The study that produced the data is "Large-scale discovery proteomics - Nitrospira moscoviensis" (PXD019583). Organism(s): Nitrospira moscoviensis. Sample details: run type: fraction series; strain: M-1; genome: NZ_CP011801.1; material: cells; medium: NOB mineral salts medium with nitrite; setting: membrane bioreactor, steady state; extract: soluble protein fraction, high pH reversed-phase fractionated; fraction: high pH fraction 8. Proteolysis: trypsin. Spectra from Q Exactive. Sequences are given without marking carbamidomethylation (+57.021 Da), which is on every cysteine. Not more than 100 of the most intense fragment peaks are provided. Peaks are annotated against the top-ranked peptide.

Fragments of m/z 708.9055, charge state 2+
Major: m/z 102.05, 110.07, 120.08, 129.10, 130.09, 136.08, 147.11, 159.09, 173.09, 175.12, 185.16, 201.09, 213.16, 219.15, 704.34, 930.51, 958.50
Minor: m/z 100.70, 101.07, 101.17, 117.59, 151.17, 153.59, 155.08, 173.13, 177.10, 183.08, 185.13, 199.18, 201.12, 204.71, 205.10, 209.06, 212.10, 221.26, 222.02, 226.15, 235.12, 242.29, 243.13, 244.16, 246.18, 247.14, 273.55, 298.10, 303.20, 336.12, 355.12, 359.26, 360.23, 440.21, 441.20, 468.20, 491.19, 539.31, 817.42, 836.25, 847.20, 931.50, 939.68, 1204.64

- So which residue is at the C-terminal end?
  K, that is, lysine.

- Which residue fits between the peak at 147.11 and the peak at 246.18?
  Difference 99.07, in line with valine (V) (residue mass 99.07).

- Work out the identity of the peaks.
  147.11 y1 +K
246.18 y2 +V
359.26 y3 +I
958.50 y8
1204.64 y10 +FV
213.16 b2 +IV
360.23 b3 +F
129.10 y1-H2O
130.09 y1-NH3
185.16 a2
101.07 imm Q
102.05 imm E
120.08 imm F

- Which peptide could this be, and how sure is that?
  IVFVDNQELIVK (0.99)

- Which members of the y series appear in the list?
  y1, y2, y3, y8 and y10.

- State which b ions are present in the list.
  b2 and b3.

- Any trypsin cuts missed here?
  Zero missed sites.